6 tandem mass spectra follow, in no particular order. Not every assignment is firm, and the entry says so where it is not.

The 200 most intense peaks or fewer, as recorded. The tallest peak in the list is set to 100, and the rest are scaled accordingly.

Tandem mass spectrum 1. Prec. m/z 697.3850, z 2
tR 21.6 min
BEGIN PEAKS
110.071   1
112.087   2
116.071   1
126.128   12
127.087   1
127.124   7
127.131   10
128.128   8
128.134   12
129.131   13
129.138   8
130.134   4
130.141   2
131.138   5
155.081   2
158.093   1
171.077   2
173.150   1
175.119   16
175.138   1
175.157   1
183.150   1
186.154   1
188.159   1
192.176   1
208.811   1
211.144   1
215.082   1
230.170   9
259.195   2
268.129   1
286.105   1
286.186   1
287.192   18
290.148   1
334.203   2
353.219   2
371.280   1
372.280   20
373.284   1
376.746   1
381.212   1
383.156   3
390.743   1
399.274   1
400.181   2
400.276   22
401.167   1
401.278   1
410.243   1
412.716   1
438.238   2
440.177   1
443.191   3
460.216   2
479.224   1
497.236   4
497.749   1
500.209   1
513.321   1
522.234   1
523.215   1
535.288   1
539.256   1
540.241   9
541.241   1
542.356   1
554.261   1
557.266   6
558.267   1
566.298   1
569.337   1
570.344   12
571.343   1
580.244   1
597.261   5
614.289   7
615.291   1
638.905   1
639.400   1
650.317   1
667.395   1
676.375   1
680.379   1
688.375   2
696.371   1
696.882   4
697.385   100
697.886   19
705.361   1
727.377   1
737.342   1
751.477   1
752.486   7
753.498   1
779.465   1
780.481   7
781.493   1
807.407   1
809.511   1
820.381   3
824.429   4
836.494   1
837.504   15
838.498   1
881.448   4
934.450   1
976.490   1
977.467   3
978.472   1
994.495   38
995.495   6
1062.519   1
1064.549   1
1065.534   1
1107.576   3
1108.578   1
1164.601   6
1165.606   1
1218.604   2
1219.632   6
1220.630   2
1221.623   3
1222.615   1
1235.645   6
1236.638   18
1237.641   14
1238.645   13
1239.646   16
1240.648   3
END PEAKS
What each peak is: y1 = 175.119, y2 = 290.148, y4 = 460.216, y5 = 557.266, y6 = 614.289, y7 = 727.377, y8 = 824.429, y8++ = 412.716, y9 = 881.448, y10 = 994.495, y10++ = 497.749, y11 = 1107.576, b1 = 287.192, b2 = 400.276, b3 = 513.321, b4 = 570.344, b5 = 667.395, b6 = 780.481, b7 = 837.504, y1-NH3 = 158.093, y4-NH3 = 443.191, y5-H2O = 539.256, y5-NH3 = 540.241, y6-NH3 = 597.261, y8-NH3 = 807.407, y10-H2O = 976.490, y10-NH3 = 977.467, a1 = 259.195, a2 = 372.280, a5 = 639.400, a6 = 752.486, a7 = 809.511, parent-H2O++ = 688.375, parent++ = 697.385, int. GP-CO = 127.087, int. GP = 155.081, int. P[Oxidation]G = 171.077, int. PL-CO = 183.150, int. PL = 211.144, int. P[Oxidation]GP = 268.129, int. P[Oxidation]GD = 286.105, int. LP[Oxidation]GP = 381.212, int. PP[Oxidation]GD = 383.156, int. P[Oxidation]GPLG = 438.238, int. P[Oxidation]GPLGP = 535.288, immonium R-NH3 = 112.087, intact tag = 230.170, reporter = 126.128, reporter = 127.124, reporter = 127.131, reporter = 128.128, reporter = 128.134, reporter = 129.131, reporter = 129.138, reporter = 130.134, reporter = 130.141, reporter = 131.138, a2 iso1 = 373.284, b2 iso1 = 401.278, y5-NH3 iso1 = 541.241, y5 iso1 = 558.267, b4 iso1 = 571.343, y6 iso1 = 615.291, parent++ iso1 = 697.886, y10-NH3 iso1 = 978.472, y10 iso1 = 995.495, y11 iso1 = 1108.578
Plausible peptides:
1. [TMT6plex]-GLP[Oxidation]GPLGPP[Oxidation]GDR | leaning, 75%
Precursor neutral mass: 1392.755 Da

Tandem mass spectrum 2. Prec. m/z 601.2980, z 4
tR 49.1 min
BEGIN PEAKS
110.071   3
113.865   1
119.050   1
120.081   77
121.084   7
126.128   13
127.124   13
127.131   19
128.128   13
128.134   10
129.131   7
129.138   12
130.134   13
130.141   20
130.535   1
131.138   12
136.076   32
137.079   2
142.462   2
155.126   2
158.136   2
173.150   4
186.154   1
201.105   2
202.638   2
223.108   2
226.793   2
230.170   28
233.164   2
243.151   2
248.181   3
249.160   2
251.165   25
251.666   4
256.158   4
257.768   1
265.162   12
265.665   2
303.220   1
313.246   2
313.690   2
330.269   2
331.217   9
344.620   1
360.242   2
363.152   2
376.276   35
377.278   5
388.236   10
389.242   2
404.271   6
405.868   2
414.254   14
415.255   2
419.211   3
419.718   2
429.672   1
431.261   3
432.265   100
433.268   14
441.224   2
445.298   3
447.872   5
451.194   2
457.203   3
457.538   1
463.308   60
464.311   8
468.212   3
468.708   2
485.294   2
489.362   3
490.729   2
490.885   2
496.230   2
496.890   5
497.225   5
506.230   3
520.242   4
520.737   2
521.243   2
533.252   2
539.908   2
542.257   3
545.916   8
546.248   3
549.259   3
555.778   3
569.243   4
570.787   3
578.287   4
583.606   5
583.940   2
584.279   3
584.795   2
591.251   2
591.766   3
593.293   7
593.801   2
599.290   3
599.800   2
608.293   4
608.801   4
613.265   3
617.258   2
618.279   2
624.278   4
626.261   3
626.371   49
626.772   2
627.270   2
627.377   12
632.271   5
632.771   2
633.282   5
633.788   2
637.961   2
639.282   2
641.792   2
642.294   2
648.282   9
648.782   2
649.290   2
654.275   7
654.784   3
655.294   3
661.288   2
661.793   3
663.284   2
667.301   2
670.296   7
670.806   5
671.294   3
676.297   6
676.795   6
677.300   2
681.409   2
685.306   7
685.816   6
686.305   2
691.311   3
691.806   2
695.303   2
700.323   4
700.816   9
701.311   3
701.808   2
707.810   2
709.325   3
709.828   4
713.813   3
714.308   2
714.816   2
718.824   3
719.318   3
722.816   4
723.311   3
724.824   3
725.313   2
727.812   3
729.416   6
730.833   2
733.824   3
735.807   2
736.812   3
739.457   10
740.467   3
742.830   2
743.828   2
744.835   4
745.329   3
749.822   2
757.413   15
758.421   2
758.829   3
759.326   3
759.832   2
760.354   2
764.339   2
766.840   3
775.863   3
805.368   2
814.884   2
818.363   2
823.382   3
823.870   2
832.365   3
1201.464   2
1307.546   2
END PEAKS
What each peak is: y1 = 376.276, y2 = 463.308, y3++ = 313.690, y4 = 739.457, y10++ = 709.325, y11++ = 766.840, y12++ = 823.382, b1 = 331.217, b2 = 432.265, b4 = 626.371, b5 = 757.413, y2-H2O = 445.298, y10-H2O++ = 700.323, y10-NH3++ = 700.816, y12-NH3++ = 814.884, b2-H2O = 414.254, a1 = 303.220, a2 = 404.271, a5 = 729.416, immonium F = 120.081, immonium Y = 136.076, intact tag = 230.170, reporter = 126.128, reporter = 127.124, reporter = 127.131, reporter = 128.128, reporter = 128.134, reporter = 129.131, reporter = 129.138, reporter = 130.134, reporter = 130.141, reporter = 131.138, immonium F iso1 = 121.084, immonium Y iso1 = 137.079, y1 iso1 = 377.278, b2-H2O iso1 = 415.255, b2 iso1 = 433.268, y2 iso1 = 464.311, b4 iso1 = 627.377, y10-NH3++ iso1 = 701.311, y10-NH3++ iso2 = 701.808, y10++ iso1 = 709.828, b5 iso1 = 758.421
Plausible peptides:
1. [TMT6plex]-TTPPMLDSDGSFFLYSK[TMT6plex], carrying a potassium ion in place of a proton (+37.956 Da) at an undetermined site | fairly confident, 90%
Precursor neutral mass: 2401.163 Da

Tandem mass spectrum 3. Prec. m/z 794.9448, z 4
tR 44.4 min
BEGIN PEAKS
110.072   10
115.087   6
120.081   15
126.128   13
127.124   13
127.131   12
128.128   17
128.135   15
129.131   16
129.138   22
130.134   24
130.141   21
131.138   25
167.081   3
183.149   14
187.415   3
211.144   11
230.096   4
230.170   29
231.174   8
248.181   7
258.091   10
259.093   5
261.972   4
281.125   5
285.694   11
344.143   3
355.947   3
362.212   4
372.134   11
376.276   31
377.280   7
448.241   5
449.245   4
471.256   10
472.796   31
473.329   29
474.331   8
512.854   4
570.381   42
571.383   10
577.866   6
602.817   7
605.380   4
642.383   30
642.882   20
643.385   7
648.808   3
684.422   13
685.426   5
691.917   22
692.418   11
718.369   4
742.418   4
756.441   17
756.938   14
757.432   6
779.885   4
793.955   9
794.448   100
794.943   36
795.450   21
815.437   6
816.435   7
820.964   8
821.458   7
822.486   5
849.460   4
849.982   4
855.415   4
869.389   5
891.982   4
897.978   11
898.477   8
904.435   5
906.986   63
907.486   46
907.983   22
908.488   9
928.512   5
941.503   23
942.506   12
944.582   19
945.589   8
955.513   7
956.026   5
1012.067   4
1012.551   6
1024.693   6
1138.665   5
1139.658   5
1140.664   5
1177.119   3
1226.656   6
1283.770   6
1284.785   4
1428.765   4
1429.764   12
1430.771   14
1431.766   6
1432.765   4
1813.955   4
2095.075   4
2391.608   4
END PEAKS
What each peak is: y1 = 376.276, y2 = 473.329, y3 = 570.381, y3++ = 285.694, y4 = 684.422, y6 = 941.503, y6++ = 471.256, b4 = 944.582, b4++ = 472.796, b6++ = 577.866, b7 = 1283.770, b7++ = 642.383, b8++ = 691.917, b9++ = 756.441, b10++ = 820.964, b11++ = 849.460, b12++ = 906.986, b13++ = 955.513, b14++ = 1012.067, b12-H2O++ = 897.978, int. PL-CO = 183.149, int. PL = 211.144, int. PC[Carbamidomethyl]-CO = 230.096, int. PC[Carbamidomethyl] = 258.091, int. EE = 259.093, int. PC[Carbamidomethyl]N = 372.134, intact tag = 230.170, reporter = 126.128, reporter = 127.124, reporter = 127.131, reporter = 128.128, reporter = 128.135, reporter = 129.131, reporter = 129.138, reporter = 130.134, reporter = 130.141, reporter = 131.138, intact tag iso1 = 231.174, y1 iso1 = 377.280, y2 iso1 = 474.331, y3 iso1 = 571.383, b7++ iso1 = 642.882, b7++ iso2 = 643.385, y4 iso1 = 685.426, b8++ iso1 = 692.418, b9++ iso1 = 756.938, b10++ iso1 = 821.458, b12-H2O++ iso1 = 898.477, b12++ iso1 = 907.486, b12++ iso2 = 907.983, b12++ iso3 = 908.488, y6 iso1 = 942.506, b4 iso1 = 945.589
Plausible peptides:
1. [TMT6plex]-EK[TMT6plex]IDPLEVEEGDPIVLPC[Carbamidomethyl]NPPK[TMT6plex] via the M+1 peak | confident, 99%
Modified residues: a TMT 6/10/11-plex tag on the N-terminus, a TMT 6/10/11-plex tag on K2, carbamidomethylation on C18 and a TMT 6/10/11-plex tag on K22
Taxon: Homo sapiens
Precursor neutral mass: 3175.750 Da (M+1 peak)

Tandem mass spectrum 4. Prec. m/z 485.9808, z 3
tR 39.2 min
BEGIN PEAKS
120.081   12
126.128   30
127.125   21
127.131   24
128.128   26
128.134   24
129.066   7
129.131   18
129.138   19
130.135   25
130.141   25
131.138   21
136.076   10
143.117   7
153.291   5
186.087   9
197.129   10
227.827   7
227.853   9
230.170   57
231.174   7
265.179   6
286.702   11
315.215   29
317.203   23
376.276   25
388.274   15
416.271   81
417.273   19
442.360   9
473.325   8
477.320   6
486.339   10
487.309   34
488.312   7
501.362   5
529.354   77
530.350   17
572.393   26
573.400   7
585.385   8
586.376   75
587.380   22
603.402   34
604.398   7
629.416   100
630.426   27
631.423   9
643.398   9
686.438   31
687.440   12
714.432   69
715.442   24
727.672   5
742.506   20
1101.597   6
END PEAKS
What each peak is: y1 = 376.276, y3 = 572.393, y3++ = 286.702, y4 = 629.416, y4++ = 315.215, y5 = 742.506, b1 = 317.203, b2 = 416.271, b3 = 529.354, b4 = 586.376, b5 = 714.432, a2 = 388.274, a3 = 501.362, a5 = 686.438, int. GQ = 186.087, int. IT[Dehydrated] = 197.129, intact tag = 230.170, reporter = 126.128, reporter = 127.125, reporter = 127.131, reporter = 128.128, reporter = 128.134, reporter = 129.131, reporter = 129.138, reporter = 130.135, reporter = 130.141, reporter = 131.138, intact tag iso1 = 231.174, b2 iso1 = 417.273, y3 iso1 = 573.400, b4 iso1 = 587.380, a5 iso1 = 687.440, b5 iso1 = 715.442
Plausible peptides:
1. [TMT6plex]-SVLGQLGIT[Dehydrated]K[TMT6plex] | leaning, 70%
Precursor neutral mass: 1454.921 Da

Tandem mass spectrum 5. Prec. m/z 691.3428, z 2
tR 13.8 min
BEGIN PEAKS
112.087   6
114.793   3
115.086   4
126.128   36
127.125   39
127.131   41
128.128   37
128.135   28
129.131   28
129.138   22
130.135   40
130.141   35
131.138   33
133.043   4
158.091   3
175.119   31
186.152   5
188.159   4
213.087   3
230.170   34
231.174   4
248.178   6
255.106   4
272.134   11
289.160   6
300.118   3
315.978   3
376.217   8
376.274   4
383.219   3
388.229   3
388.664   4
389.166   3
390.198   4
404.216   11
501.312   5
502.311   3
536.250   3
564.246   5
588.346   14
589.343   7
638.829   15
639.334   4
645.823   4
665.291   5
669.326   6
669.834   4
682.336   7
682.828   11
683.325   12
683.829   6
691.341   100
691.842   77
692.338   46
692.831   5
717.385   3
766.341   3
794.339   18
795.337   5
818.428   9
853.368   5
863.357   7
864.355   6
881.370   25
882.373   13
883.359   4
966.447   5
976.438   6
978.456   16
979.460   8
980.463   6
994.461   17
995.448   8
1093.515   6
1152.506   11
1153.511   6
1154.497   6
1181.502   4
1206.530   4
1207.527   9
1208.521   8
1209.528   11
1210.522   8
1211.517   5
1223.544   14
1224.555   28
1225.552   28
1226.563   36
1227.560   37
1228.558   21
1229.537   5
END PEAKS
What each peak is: y1 = 175.119, y2 = 289.160, y3 = 388.229, y4 = 501.312, y5 = 588.346, y6 = 717.385, y7 = 818.428, y8 = 978.456, b1 = 404.216, b2 = 564.246, b3 = 665.291, b4 = 794.339, b5 = 881.370, b6 = 994.461, b7 = 1093.515, y1-NH3 = 158.091, y2-NH3 = 272.134, b5-H2O = 863.357, b6-H2O = 976.438, a1 = 376.217, a2 = 536.250, a4 = 766.341, a5 = 853.368, parent-H2O++ = 682.336, parent-NH3++ = 682.828, parent++ = 691.341, immonium R-NH3 = 112.087, immonium C(cam) = 133.043, intact tag = 230.170, reporter = 126.128, reporter = 127.125, reporter = 127.131, reporter = 128.128, reporter = 128.135, reporter = 129.131, reporter = 129.138, reporter = 130.135, reporter = 130.141, reporter = 131.138, intact tag iso1 = 231.174, y4 iso1 = 502.311, y5 iso1 = 589.343, parent-NH3++ iso1 = 683.325, parent-NH3++ iso2 = 683.829, parent++ iso1 = 691.842, parent++ iso2 = 692.338, b4 iso1 = 795.337, b5-H2O iso1 = 864.355, b5 iso1 = 882.373, y8 iso1 = 979.460, y8 iso2 = 980.463
Plausible peptides:
1. [TMT6plex]-C[Propionamide]C[Carbamidomethyl]TESLVNR | fairly confident, 90%
Modified residues: a TMT 6/10/11-plex tag on the N-terminus, propionamide on C1 and carbamidomethylation on C2
Mass error: +1.3 ppm
Precursor neutral mass: 1380.671 Da

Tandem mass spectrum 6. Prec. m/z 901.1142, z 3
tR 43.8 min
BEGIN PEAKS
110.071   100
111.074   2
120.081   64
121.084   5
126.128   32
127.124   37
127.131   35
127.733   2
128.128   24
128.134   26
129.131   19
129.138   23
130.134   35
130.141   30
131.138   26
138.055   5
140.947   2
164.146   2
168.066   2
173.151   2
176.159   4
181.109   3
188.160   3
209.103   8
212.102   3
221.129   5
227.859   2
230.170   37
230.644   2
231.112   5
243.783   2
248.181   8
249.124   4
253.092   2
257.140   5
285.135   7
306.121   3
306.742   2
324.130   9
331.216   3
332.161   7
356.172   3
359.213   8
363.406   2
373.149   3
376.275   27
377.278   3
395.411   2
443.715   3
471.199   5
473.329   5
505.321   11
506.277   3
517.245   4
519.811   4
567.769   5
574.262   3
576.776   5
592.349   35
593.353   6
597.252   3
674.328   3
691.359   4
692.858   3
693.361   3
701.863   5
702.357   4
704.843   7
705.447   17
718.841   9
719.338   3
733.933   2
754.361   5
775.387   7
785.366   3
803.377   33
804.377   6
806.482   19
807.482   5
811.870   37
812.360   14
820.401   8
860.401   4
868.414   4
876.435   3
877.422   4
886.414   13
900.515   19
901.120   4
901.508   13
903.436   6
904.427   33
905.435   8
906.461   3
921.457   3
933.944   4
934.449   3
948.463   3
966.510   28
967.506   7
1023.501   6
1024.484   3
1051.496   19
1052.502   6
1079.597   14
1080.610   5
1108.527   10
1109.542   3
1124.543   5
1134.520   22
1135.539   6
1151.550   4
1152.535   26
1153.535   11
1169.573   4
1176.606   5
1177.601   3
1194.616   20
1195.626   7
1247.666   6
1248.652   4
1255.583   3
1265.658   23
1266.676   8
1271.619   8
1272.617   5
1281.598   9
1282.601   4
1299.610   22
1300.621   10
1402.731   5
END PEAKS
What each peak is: none made
Plausible peptides: not identified
Precursor neutral mass: 2700.321 Da

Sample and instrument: The material is from Homo sapiens. Experimental condition: material: vitreous humor. Enzyme: trypsin. For these measurements the instrument was Orbitrap Exploris 480 and fragmentation was done by HCD.